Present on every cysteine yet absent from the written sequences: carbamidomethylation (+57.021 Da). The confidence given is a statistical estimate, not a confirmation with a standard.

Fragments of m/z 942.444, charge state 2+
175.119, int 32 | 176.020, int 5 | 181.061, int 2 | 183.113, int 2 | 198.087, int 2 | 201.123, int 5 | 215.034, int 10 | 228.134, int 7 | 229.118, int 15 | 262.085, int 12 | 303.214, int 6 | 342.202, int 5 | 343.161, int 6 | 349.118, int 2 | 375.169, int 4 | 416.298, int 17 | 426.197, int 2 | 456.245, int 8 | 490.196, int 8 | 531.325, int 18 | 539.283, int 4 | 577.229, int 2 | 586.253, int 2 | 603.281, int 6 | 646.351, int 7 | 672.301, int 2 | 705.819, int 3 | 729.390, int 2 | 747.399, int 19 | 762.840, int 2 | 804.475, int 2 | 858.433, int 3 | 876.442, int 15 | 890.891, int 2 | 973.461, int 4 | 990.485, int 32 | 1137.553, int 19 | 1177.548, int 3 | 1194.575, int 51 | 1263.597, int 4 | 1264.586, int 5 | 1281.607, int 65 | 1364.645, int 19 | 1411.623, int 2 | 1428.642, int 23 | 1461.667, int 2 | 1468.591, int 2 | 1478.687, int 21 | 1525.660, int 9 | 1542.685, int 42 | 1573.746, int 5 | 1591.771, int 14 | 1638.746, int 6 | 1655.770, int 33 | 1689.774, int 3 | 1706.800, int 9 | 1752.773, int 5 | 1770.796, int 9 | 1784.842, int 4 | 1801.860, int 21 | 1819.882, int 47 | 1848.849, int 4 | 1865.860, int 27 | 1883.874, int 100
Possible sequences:
1. IDINM[Oxidation]SGFNETDDLKR	very strong
Explained intensity: 83%
Cleavages seen: 15 of 15
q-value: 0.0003
Protein: Plastin-3 (PLS3, P13797)
Protein positions: 321-336
Organism: Homo sapiens
Observed mass: 1882.873 Da
Order not fixed by the main ion series: none
Assignments:
175.119, int 32 (y1) | 176.020, int 5 (?) | 181.061, int 2 (?) | 183.113, int 2 (?) | 198.087, int 2 (?) | 201.123, int 5 (a2) | 215.034, int 10 (?) | 228.134, int 7 (int(IN)) | 229.118, int 15 (b2) | 262.085, int 12 (int(NM[Oxidation])) | 303.214, int 6 (y2) | 342.202, int 5 (b3) | 343.161, int 6 (int(DIN)) | 349.118, int 2 (int(NM[Oxidation]S)) | 375.169, int 4 (int(INM[Oxidation])) | 416.298, int 17 (y3) | 426.197, int 2 (?) | 456.245, int 8 (b4) | 490.196, int 8 (int(DINM[Oxidation])) | 531.325, int 18 (y4) | 539.283, int 4 (b5-CH4SO) | 577.229, int 2 (?) | 586.253, int 2 (b5-NH3) | 603.281, int 6 (b5) | 646.351, int 7 (y5) | 672.301, int 2 (b6-H2O) | 705.819, int 3 (y12-H2O++) | 729.390, int 2 (y6-H2O) | 747.399, int 19 (y6) | 762.840, int 2 (y13-H2O++) | 804.475, int 2 (?) | 858.433, int 3 (y7-H2O) | 876.442, int 15 (y7) | 890.891, int 2 (?) | 973.461, int 4 (y8-NH3) | 990.485, int 32 (y8) | 1137.553, int 19 (y9) | 1177.548, int 3 (y10-NH3) | 1194.575, int 51 (y10) | 1263.597, int 4 (y11-H2O) | 1264.586, int 5 (y11-NH3) | 1281.607, int 65 (y11) | 1364.645, int 19 (y12-CH4SO) | 1411.623, int 2 (y12-NH3) | 1428.642, int 23 (y12) | 1461.667, int 2 (?) | 1468.591, int 2 (b13) | 1478.687, int 21 (y13-CH4SO) | 1525.660, int 9 (y13-NH3) | 1542.685, int 42 (y13) | 1573.746, int 5 (?) | 1591.771, int 14 (y14-CH4SO) | 1638.746, int 6 (y14-NH3) | 1655.770, int 33 (y14) | 1689.774, int 3 (?) | 1706.800, int 9 (y15-CH4SO) | 1752.773, int 5 (y15-H2O) | 1770.796, int 9 (y15) | 1784.842, int 4 (?) | 1801.860, int 21 (?) | 1819.882, int 47 (?) | 1848.849, int 4 (?) | 1865.860, int 27 (?) | 1883.874, int 100 (prec)

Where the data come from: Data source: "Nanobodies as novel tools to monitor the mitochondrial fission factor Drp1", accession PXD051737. Source organism: Homo sapiens. Conditions of this sample: strain: HEK293; material: cell lysate pull-down (bound fraction); extract: nanotrap immunoprecipitation. Digestion was done with trypsin. What were the spectra measured on? Q Exactive HF. Peaks come from MaxQuant's processed lists, in which most multiply charged fragments are given as 1+.